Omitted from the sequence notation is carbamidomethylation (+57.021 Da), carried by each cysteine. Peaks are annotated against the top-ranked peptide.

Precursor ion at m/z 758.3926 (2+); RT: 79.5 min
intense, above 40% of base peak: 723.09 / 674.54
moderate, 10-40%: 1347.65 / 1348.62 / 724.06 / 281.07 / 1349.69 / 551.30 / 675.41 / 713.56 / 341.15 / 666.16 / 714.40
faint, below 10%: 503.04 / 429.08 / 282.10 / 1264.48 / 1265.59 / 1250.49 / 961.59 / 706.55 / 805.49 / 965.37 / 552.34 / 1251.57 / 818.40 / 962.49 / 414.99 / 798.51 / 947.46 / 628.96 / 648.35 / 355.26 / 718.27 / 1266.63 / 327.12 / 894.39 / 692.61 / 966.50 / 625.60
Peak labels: y11(2+) = 723.09, y10(2+) = 674.54, y10 = 1347.65, y10 iso1 = 1348.62, y4 = 551.30, y5 = 666.16, b10 = 1264.48, b10 iso1 = 1265.59, y9 = 1250.49, y7 = 961.59, b8 = 965.37, y4 iso1 = 552.34, y9 iso1 = 1251.57, y6 = 798.51, b8-H2O = 947.46, y5-H2O = 648.35, b6 = 718.27, b8 iso1 = 966.50
Best candidate: APPCEYK(+4)DWLTK(+4) - almost certain, 99%
Chemical formula: C69H94[2H]8N16O20S; Monoisotopic mass: 1514.7679 Da; Precursor mass error: +1.8 ppm; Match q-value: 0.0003; Taxon: Homo sapiens; Residues the ladder does not order: C4-E5, W9-L10, T11-K12

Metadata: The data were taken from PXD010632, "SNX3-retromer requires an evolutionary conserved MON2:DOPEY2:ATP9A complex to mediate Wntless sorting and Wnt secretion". Sample species: Homo sapiens. Conditions of this sample: strain: RPE-1; material: cell lysate; extract: GFP nanotrap immunoprecipitation; silac channels: GFP (light), GFP-SNX3 (medium), GFP-SNX12 (heavy). Proteins were proteolysed with trypsin. Data were collected with CID fragmentation on LTQ Orbitrap Velos. Expect fragment mass errors of up to 0.5 m/z.